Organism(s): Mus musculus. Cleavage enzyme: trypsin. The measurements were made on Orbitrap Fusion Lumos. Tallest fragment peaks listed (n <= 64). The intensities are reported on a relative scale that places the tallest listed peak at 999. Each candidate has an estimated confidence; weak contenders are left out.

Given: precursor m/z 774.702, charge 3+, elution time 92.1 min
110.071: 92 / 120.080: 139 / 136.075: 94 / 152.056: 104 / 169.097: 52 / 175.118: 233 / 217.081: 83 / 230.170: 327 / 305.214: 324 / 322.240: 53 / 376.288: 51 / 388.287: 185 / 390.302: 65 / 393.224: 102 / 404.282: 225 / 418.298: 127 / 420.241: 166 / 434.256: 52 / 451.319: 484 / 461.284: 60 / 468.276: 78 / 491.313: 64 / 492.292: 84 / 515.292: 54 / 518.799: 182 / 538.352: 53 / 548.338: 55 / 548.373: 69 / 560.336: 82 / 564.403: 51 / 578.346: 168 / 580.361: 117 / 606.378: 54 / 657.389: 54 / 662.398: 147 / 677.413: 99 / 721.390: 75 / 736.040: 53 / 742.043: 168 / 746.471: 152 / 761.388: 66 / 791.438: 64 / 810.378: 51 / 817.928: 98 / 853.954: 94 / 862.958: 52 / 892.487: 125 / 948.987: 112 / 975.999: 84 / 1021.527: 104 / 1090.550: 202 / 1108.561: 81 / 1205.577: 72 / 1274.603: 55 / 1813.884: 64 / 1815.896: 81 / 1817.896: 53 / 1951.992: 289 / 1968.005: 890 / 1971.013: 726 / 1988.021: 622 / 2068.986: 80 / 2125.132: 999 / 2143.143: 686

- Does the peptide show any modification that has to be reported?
  Yes. What should be reported: a TMTpro tag on the N-terminus, a TMTpro tag on K2, phosphorylation on S3 and phosphorylation on S5.

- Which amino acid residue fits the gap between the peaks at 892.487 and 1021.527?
  Measured gap 129.040 versus residue mass 129.043: a match to glutamate (E).

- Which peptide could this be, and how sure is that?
  1. [TMTpro]-DK[TMTpro]S[Phospho]DS[Phospho]ETEGLVFAR 99%

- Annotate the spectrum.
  {"imm. F": 120.080, "y1": 175.118, "whole tag": 305.214, "y3": 393.224, "b1": 420.241, "b3-H3PO4++": 461.284, "y4": 492.292, "b4-H3PO4++": 518.799, "y6": 662.398, "parent-H3PO4+++": 742.043, "y7": 791.438, "b9-H3PO4++": 810.378, "y8": 892.487, "y9": 1021.527, "y10-H3PO4": 1090.550, "y11-H3PO4": 1205.577}